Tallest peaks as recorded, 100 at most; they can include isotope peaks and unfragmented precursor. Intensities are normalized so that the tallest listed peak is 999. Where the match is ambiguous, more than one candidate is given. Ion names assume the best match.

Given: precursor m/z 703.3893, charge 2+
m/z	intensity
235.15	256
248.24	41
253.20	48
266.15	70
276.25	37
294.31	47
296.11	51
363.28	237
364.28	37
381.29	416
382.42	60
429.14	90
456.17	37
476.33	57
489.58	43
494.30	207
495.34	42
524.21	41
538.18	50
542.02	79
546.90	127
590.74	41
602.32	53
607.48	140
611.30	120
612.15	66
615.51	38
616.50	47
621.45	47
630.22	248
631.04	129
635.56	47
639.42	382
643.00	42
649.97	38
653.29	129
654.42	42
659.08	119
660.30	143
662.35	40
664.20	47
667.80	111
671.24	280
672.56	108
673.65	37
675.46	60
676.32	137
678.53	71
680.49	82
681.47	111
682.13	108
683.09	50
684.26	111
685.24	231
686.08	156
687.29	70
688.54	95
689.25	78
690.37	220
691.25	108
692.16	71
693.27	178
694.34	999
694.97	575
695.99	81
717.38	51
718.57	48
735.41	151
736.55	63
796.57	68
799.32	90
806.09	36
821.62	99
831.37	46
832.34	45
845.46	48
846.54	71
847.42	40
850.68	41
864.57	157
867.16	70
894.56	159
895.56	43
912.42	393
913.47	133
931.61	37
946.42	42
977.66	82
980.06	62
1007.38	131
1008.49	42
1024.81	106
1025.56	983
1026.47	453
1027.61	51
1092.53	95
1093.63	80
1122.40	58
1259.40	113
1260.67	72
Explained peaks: 266.15: y2-H2O; 296.11: b3-H2O; 363.28: y3-H2O; 381.29: y3; 382.42: y3 13C; 429.14: b4; 476.33: y4-H2O; 494.30: y4; 495.34: y4 13C; 524.21: b5-H2O; 546.90: y9(2+); 607.48: y5; 611.30: y10(2+); 653.29: b6-H2O; 654.42: b6-H2O 13C; 671.24: b6; 694.34: parent-H2O(2+); 735.41: y6; 736.55: y6 13C; 799.32: b7; 846.54: y7-H2O; 864.57: y7; 912.42: b8; 913.47: b8 13C; 977.66: y8; 1025.56: b9; 1026.47: b9 13C; 1092.53: y9; 1093.63: y9 13C
Best candidate: SPEDLEKLLPHK [0.99]
Chemical formula: C63H104N16O20; Calculated monoisotopic mass: 1404.7613 Da; Precursor error: +2.0 ppm; Share of listed intensity explained: 47%; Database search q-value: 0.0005; Taxon: Mus musculus; Observed mass: 1404.764 Da

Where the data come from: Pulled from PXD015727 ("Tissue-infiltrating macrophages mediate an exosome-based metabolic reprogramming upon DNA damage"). Sample source (organism): Mus musculus. Experimental condition: run type: fraction series; material: bone marrow-derived macrophage conditioned medium; medium: serum-free medium; time: 24 hours culture; extract: SDS-PAGE gel slices, in-gel trypsin digest. Protease for the digest: trypsin. The instrument was LTQ Orbitrap. The fragment scans are low resolution (about ±0.5 m/z).